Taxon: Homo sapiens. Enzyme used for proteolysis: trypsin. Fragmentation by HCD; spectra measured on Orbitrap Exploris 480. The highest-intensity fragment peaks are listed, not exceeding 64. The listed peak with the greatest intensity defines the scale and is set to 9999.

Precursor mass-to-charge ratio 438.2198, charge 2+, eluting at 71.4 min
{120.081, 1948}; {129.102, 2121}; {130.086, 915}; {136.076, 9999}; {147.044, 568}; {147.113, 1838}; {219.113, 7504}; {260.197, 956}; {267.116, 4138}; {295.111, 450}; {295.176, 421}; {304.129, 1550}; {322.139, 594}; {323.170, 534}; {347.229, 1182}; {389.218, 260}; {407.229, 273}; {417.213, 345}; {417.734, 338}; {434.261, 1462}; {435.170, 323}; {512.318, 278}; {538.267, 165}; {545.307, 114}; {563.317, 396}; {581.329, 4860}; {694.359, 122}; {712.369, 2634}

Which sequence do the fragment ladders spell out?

Converting the precursor at m/z 438.2198 (2+) to neutral mass gives 874.425 Da.

Reading the y ions from the C-terminus, with water plus a proton (19.018) as the start:
y1 147.113: +128.095 = K
y2 260.197: +113.084 = L/I
y3 347.229: +87.032 = S
y4 434.261: +87.032 = S
y5 581.329: +147.068 = F
y6 712.369: +131.040 = M
The last y ion falls 163.06 short of MH+, which corresponds to Y

The assignment is YMFSSLK, and calculation gives its mass as 874.426 Da. Note that the steps do not separate L from I.

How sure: 99%
Marked peaks: y1 147.113, y2 260.197, y3 347.229, y4 434.261, y5 581.329, y6 712.369, b2 295.111, y1-H2O 129.102, y1-NH3 130.086, y5-H2O 563.317, y6-H2O 694.359, a2 267.116, internal FSS-H2O 304.129, internal FSS 322.139, imm. F 120.081, imm. Y 136.076